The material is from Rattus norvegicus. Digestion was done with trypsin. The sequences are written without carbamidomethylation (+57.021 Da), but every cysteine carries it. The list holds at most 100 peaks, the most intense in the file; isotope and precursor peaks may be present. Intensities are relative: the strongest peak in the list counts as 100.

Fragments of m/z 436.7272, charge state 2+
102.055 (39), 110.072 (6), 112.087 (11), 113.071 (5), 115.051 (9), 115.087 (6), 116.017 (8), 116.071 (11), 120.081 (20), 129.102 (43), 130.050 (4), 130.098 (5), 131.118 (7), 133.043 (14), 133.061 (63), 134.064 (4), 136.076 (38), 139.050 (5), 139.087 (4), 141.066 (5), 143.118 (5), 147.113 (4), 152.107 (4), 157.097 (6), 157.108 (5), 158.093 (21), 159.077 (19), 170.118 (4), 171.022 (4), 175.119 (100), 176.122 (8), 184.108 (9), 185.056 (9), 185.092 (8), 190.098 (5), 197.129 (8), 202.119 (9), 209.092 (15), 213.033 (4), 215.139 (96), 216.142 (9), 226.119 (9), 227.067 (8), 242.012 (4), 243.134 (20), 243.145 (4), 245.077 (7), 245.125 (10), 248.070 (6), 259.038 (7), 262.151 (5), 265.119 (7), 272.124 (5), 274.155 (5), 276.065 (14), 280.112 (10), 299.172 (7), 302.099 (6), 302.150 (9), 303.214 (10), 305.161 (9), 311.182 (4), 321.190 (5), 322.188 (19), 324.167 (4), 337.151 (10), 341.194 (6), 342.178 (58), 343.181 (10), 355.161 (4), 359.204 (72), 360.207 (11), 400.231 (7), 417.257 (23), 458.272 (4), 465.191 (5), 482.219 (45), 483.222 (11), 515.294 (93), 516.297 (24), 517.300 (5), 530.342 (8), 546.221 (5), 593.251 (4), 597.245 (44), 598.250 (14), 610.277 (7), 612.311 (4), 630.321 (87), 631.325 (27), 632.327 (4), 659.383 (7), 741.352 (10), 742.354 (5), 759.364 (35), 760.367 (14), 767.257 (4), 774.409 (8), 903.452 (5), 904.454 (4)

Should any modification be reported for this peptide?
Negative.

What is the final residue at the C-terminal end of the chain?
That is arginine (R).

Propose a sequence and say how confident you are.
{"LEDGVPSR": "near certain"}

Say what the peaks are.
y1 at 175.119 | a2 at 215.139 | y5 at 515.294 | y6 at 630.321 | y3 at 359.204 | y3-17 at 342.178 | GV-28 internal at 129.102 | Imm-E at 102.055 | y7 at 759.364 | y6 isotope at 631.325 | y5 isotope at 516.297 | y1-17 at 158.093 | b2 at 243.134 | y7 isotope at 760.367 | Imm-R-17 at 112.087 | y3 isotope at 360.207 | y3-17 isotope at 343.181 | y2-17 at 245.125 | y7-18 at 741.352 | a2 isotope at 216.142 | ED-18 internal at 227.067 | VP internal at 197.129 | PS internal at 185.092 | y1 isotope at 176.122 | ED internal at 245.077 | EDG internal at 302.099 | GV internal at 157.097 | y3-18 at 341.194 | y2 at 262.151 | DGV internal at 272.124 | y7-18 isotope at 742.354 | y1-18 at 157.108 | y5 2nd isotope at 517.300 | y4 at 458.272 | y6 2nd isotope at 632.327 | y6-18 at 612.311

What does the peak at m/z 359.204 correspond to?
m/z: 359.204 | Ion: y3 | Description: the last 3 residues (PSR), charge 1+

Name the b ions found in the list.
b2.